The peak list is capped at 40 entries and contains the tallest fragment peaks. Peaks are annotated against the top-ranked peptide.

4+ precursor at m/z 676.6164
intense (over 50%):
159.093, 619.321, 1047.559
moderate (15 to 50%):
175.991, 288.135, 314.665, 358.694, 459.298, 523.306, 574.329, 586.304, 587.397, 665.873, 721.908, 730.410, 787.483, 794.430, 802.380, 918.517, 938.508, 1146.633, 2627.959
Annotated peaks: immonium W at 159.093; int. TW at 288.135; b7 2+ at 358.694; y5 at 459.298; y6 at 587.397; b6 at 619.321; y13 2+ at 665.873; y8 at 787.483; y15 2+ at 794.430; y9 at 918.517; y10 at 1047.559; y11 at 1146.633
Shortlist:
1. NGKTFAPITWEQALVEMAEKLGAAK - 90%
Modifications: none
Precursor error: +9.7 ppm
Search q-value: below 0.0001
Source protein: Molybdopterin oxidoreductase (C3Y92_08225, A0A4P6HJE4)
Residues: 115-139
Order not shown by the fragments: N1-A6, I8-W10, E11-Q12, A13-L14, A18-E19, L21-K25

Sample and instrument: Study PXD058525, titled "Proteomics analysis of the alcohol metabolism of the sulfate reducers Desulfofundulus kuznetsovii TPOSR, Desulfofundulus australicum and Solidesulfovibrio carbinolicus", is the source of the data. Sample conditions: material: cells; genotype: wild type; treatment: electron donor: ethanol; dose: 20 mM; medium: sulfate basal medium with cobalt and vitamin B12; time: mid-exponential phase. Digest: trypsin. Which instrument and fragmentation? Orbitrap Exploris 480 and HCD.